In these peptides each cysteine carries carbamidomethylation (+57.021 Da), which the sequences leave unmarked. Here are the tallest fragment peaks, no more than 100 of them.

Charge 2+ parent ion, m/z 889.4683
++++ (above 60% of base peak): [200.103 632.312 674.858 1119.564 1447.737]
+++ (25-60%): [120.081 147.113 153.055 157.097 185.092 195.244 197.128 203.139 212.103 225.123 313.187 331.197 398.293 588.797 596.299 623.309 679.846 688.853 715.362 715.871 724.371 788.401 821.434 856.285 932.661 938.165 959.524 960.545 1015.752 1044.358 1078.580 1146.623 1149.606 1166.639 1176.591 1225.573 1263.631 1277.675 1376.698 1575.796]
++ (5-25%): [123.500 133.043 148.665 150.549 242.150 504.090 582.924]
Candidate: SPNPSLLHLCGSLAQLA (99%)
Chemical formula: C77H128N22O24S; Precursor error: +1.6 ppm; Explained intensity: 55%; Bond coverage: 9 of 16; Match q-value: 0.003; Precursor neutral mass: 1776.922 Da; Cleavage: one end was not made by the enzyme
Peak identities:
203.139	y2
331.197	y3
185.092	b2
596.299	b6
959.524	b9
1119.564	b10
1176.591	b11
588.797	b11 2+
632.312	b12 2+
1376.698	b13
688.853	b13 2+
1447.737	b14
724.371	b14 2+
1575.796	b15
788.401	b15 2+
313.187	y3-H2O
623.309	b12-H2O 2+
679.846	b13-H2O 2+
715.362	b14-H2O 2+
157.097	a2
200.103	internal-AQ
212.103	internal-PN
242.150	internal-QL
133.043	Imm-C(cam)
715.871	b14-H2O 2+ isotope

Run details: The digestion used trypsin. Note that the data were acquired on Orbitrap Exploris 480 with HCD fragmentation.